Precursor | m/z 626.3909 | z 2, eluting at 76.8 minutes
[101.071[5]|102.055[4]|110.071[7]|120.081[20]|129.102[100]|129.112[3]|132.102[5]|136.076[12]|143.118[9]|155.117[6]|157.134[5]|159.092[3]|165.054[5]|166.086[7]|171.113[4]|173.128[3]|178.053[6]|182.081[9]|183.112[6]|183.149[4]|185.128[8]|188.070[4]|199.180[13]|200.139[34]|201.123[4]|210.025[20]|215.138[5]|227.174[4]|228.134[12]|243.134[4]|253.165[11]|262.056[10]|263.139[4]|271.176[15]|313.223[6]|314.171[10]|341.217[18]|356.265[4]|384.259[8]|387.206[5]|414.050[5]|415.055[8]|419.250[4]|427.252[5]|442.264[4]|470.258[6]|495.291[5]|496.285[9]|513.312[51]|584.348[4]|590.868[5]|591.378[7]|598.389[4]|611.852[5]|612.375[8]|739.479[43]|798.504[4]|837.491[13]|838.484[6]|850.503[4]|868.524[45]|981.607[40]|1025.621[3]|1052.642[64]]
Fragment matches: 101.07 -> immonium Q, 102.06 -> immonium E, 129.11 -> immonium R, 132.10 -> y1, 157.13 -> internal AL-CO, 183.11 -> b2-NH3, 185.13 -> internal AL, 199.18 -> internal II-CO, 200.14 -> b2, 227.17 -> internal II, 243.13 -> y2-NH3, 253.17 -> b3-H2O, 271.18 -> b3, 313.22 -> internal KAL, 314.17 -> internal ALE, 356.27 -> a4, 384.26 -> b4, 427.25 -> internal ALEI, 442.26 -> internal KALE, 495.29 -> b5-H2O, 590.87 -> y10^2, 868.52 -> y7, 981.61 -> y8, 1052.64 -> y9
Call: AKALEIIPRQL
Reliability: 0.99
Molecular formula: C57H102N16O15
Calculated mass: 1250.7711 Da
Matched intensity: 41%
Protein match: T-complex protein 1 subunit eta (CCT7, Q99832)
Location: 439-449
Protein's organism: Homo sapiens

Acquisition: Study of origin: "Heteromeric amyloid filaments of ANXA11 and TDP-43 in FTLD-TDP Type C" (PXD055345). Source organism: Homo sapiens. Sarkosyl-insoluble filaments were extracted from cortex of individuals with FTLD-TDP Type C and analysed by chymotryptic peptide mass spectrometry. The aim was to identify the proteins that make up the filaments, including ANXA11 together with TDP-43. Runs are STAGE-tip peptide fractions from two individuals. Sample conditions: material: prefrontal cortex, sarkosyl-insoluble filament extract; clinical group: FTLD-TDP type C; extract: sarkosyl-insoluble, chymotrypsin digest; fraction: 1. Proteins were proteolysed with chymotrypsin. Setup: Q Exactive Plus, HCD.